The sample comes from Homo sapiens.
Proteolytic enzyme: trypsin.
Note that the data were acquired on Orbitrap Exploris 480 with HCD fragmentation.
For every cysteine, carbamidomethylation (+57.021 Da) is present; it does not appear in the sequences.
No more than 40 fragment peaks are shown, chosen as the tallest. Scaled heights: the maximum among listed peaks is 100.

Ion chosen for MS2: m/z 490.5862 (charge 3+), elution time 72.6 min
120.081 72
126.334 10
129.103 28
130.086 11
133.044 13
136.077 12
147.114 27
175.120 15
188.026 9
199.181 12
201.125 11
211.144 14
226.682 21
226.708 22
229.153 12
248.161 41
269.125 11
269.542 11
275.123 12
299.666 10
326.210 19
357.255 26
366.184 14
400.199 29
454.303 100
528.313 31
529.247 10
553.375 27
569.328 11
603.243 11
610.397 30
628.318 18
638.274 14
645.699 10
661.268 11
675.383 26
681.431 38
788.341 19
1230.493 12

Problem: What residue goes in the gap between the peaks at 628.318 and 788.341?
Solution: For a gap of 160.023, the match is cysteine (C) with carbamidomethylation, with residue mass 160.031.

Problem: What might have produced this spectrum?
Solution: VYHLDCLDPPLK
Confidence in the match: 0.99
Alternatives: none in contention

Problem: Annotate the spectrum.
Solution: y1-H2O 129.103, y1-NH3 130.086, imm(C(cam)) 133.044, imm(Y) 136.077, y1 147.114, y3 357.255, b3 400.199, y4 454.303, y5 569.328, b5 628.318, b6 788.341